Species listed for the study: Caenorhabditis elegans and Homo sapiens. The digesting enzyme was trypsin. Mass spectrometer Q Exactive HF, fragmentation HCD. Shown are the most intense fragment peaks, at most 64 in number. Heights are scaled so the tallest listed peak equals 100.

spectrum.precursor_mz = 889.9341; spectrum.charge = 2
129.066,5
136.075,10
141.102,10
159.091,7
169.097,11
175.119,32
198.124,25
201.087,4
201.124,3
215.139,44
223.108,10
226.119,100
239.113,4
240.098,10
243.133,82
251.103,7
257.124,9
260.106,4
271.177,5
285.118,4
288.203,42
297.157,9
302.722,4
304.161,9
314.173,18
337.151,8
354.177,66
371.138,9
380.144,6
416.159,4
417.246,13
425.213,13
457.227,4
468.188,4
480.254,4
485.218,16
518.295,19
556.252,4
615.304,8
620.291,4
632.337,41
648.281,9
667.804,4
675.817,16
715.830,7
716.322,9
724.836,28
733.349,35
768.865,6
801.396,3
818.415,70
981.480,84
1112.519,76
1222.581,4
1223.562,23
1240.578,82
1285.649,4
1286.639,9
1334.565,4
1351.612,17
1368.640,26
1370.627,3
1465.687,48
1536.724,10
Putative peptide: LEAPQQMYWNTELR, probability 0.99
Mass error: +4.4 ppm
Cleavages seen: 12 of 13
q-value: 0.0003
Neutral mass: 1777.854 Da
Assignments:
mz,ion
226.119,internal-PQ
981.480,y7
1240.578,y9
243.133,b2
1112.519,y8
818.415,y6
354.177,internal-PQQ
1465.687,y11
215.139,a2
288.203,y2
632.337,y5
733.349,y11²⁺
175.119,y1
724.836,y11-NH3²⁺
1368.640,y10
198.124,internal-PQ-CO
1223.562,y9-NH3
518.295,y4
314.173,b3
1351.612,y10-NH3
675.817,y10-H2O²⁺
485.218,internal-PQQM
417.246,y3
425.213,internal-APQQ
169.097,internal-AP
141.102,internal-AP-CO
136.075,Imm-Y
1536.724,y12
648.281,internal-PQQMY
257.124,internal-QQ
297.157,internal-APQ
615.304,y5-NH3
159.091,Imm-W
768.865,y12²⁺
271.177,y2-NH3
201.087,internal-EA
260.106,internal-QM
801.396,y6-NH3